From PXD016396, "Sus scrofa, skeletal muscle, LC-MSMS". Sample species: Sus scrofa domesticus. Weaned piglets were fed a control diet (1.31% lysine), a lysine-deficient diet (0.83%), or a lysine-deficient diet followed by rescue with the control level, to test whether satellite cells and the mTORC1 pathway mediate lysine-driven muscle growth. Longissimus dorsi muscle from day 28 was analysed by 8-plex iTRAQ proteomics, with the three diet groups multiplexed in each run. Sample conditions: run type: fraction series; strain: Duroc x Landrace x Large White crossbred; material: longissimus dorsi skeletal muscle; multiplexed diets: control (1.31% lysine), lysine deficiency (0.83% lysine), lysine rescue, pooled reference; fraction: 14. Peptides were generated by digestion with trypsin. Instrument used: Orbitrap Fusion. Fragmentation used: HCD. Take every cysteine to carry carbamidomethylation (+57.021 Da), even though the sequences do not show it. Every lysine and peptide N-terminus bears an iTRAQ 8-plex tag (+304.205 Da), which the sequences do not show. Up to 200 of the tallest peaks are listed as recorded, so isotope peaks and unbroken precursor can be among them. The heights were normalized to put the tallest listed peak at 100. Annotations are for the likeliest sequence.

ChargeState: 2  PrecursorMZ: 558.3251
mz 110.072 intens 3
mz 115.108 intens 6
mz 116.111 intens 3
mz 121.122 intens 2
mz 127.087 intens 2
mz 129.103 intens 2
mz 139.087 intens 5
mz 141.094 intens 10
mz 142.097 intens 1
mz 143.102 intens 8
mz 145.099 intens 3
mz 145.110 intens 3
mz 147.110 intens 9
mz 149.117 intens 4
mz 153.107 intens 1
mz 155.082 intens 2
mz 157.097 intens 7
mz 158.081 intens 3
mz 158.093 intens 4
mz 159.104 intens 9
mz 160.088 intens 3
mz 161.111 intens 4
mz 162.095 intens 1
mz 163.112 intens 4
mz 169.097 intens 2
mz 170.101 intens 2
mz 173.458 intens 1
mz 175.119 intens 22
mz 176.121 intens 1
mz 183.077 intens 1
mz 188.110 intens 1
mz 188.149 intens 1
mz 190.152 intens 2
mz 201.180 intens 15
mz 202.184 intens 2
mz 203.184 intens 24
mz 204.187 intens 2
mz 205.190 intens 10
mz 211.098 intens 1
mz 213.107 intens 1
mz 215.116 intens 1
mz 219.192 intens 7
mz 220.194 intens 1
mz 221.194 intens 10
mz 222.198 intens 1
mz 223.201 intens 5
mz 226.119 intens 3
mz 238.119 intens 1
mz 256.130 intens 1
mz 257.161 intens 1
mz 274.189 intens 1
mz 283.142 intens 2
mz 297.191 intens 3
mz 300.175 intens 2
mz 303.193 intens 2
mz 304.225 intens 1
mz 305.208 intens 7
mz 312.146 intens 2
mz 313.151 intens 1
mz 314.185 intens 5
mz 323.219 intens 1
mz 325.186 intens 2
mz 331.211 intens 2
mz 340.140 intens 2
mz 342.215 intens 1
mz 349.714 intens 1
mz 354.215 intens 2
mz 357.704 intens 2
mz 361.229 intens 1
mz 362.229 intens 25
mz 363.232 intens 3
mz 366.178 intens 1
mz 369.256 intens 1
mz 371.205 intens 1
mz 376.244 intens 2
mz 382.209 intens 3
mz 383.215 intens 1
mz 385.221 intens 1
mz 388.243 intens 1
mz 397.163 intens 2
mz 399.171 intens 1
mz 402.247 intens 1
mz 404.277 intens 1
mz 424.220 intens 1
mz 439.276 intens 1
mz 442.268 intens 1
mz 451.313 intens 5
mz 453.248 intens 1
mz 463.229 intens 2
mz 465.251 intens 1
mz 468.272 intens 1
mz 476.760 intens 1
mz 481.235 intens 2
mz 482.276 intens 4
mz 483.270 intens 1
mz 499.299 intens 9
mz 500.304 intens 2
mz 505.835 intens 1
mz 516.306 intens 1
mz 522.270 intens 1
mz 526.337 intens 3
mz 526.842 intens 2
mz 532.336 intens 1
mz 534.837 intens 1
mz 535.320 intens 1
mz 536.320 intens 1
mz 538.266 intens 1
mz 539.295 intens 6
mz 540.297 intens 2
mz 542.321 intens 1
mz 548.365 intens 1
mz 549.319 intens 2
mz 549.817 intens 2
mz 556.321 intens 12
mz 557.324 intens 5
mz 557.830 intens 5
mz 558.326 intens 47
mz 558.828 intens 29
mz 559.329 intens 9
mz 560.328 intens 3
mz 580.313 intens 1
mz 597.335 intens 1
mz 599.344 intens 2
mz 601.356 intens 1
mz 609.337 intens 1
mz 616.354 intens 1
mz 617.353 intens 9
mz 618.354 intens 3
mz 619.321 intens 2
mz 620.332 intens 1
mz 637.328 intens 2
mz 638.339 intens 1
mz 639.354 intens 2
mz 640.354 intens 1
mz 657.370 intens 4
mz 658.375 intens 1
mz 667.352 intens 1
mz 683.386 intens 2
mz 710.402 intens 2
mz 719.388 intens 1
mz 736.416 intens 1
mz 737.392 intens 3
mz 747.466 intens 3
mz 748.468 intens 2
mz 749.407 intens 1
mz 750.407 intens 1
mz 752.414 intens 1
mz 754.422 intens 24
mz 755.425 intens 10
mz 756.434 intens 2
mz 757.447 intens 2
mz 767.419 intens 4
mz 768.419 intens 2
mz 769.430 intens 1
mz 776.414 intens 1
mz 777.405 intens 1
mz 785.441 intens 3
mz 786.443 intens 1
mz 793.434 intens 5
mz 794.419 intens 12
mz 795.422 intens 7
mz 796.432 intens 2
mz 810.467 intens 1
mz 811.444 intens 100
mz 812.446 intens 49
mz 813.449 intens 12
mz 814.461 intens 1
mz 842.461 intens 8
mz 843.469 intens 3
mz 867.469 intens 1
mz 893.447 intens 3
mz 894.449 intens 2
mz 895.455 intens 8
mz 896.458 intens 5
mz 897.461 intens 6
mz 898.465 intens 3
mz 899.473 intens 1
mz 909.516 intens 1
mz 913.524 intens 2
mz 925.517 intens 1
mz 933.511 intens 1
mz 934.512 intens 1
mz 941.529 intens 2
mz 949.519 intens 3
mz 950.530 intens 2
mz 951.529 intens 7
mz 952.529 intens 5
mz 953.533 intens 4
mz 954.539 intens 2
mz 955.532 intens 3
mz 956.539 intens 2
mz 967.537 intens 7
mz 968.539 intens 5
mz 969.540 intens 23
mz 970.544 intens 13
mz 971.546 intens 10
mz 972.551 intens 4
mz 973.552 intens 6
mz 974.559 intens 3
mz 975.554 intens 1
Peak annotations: y1 +R = 175.119, y2 +V = 274.189, y3 +G = 331.211, y4 +A = 402.247, y5 +P = 499.299, y6 +G = 556.321, y7 +T = 657.370, y8 +P = 754.422, b1 +G = 362.229, b4 +PTG = 617.353, b6 +PA = 785.441, b7 +G = 842.461, b8 +V = 941.529, y1-NH3 = 158.093, y2-NH3 = 257.161, y3-NH3 = 314.185, y4-NH3 = 385.221, y5-NH3 = 482.276, y6-NH3 = 539.295, y7-H2O = 639.354, y8-H2O = 736.416, y8-NH3 = 737.392, b3-H2O = 542.321, b4-H2O = 599.344, a3 = 532.336, a6 = 757.447, precursor-H2O(2+) = 549.319, precursor-NH3(2+) = 549.817, precursor(2+) = 558.326, internal GPA = 226.119, internal PTG-H2O = 238.119, internal PTG = 256.130, internal GPAG = 283.142, internal PAGV = 325.186, internal PTGPA = 424.220, tag reporter = 115.108, tag reporter = 116.111, tag reporter = 121.122, y1 iso1 = 176.121, b1 iso1 = 363.232, y5 iso1 = 500.304, y6-NH3 iso1 = 540.297, y6 iso1 = 557.324, precursor(2+) iso1 = 558.828, precursor(2+) iso2 = 559.329, b4 iso1 = 618.354, y7-H2O iso1 = 640.354, y7 iso1 = 658.375, y8 iso1 = 755.425, y8 iso2 = 756.434, b6 iso1 = 786.443, b7 iso1 = 843.469
Candidates:
1) GPTGPAGVR (99%)
Monoisotopic mass: 1114.6402 Da | Precursor error: -4.0 ppm | Intensity explained: 33% | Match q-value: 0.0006 | Stretches of unproven order: none